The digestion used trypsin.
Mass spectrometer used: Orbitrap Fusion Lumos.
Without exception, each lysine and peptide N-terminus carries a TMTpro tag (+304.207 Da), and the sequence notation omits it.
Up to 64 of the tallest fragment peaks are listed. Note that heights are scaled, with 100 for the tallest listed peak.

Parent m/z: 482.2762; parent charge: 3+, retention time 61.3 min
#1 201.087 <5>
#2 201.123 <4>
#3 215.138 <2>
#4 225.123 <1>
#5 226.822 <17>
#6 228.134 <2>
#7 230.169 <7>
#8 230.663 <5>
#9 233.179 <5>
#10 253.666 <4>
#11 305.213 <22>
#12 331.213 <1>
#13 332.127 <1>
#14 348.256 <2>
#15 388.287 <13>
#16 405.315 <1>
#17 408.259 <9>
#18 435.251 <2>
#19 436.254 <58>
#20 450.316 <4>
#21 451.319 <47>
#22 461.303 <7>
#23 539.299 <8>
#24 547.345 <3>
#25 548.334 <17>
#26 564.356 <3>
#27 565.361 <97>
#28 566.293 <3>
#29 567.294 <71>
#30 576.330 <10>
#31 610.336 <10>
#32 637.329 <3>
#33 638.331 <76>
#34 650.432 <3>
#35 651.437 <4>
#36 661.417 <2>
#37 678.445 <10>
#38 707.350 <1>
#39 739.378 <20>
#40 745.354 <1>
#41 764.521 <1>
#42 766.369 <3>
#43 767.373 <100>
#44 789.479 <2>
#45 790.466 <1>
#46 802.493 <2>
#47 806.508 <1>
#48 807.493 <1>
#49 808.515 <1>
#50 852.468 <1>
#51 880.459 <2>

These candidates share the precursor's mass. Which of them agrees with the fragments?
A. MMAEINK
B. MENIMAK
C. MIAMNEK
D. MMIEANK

Answer: A
Ion matches (b and y): 9 for A, 2 for B, 2 for C and 5 for D.

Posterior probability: 0.99
Matched peaks:
201.087: internal AE
228.134: internal IN
305.213: tag ion
331.213: y(3)-NH3 2+
332.127: internal MAE
408.259: a(1)
436.254: b(1)
451.319: y(1)
539.299: a(2)
548.334: y(2)-NH3
565.361: y(2)
567.294: b(2)
610.336: a(3)
638.331: b(3)
661.417: y(3)-NH3
678.445: y(3)
739.378: a(4)
767.373: b(4)
789.479: y(4)-H2O
790.466: y(4)-NH3
807.493: y(4)
852.468: a(5)
880.459: b(5)